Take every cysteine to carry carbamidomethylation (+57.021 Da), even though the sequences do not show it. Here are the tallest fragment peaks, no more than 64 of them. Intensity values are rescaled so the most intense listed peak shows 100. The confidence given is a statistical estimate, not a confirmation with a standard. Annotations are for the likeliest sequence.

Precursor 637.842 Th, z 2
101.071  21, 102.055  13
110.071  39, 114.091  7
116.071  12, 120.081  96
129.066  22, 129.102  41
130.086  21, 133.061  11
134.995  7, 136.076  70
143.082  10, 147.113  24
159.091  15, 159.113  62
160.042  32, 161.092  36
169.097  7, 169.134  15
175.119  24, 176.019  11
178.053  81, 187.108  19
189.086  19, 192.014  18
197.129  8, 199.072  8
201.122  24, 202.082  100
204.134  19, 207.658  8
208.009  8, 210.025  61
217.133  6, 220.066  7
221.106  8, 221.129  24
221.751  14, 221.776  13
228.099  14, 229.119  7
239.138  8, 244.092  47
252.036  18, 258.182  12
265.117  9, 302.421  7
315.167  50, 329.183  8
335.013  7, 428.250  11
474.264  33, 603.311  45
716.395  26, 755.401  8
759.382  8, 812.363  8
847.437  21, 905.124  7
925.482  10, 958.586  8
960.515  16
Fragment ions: 202.082 [b2] | 315.167 [b3] | 603.311 [y7] | 129.102 [y1-H2O] | 716.395 [y8] | 147.113 [y1] | 847.437 [y9] | 130.086 [y1-NH3] | 204.134 [y2] | 187.108 [y2-NH3] | 960.515 [y10] | 428.250 [b4]
Interpretation: SNILMIGPTGSGK (prob. 0.99)
Modified residues: none
Molecular formula: C54H95N15O18S
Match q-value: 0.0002

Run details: The protein sample was treated with trypsin for digestion. Instrument used: Orbitrap Fusion. The peak lists were processed by MaxQuant, which moves fragments of known charge to their 1+ m/z.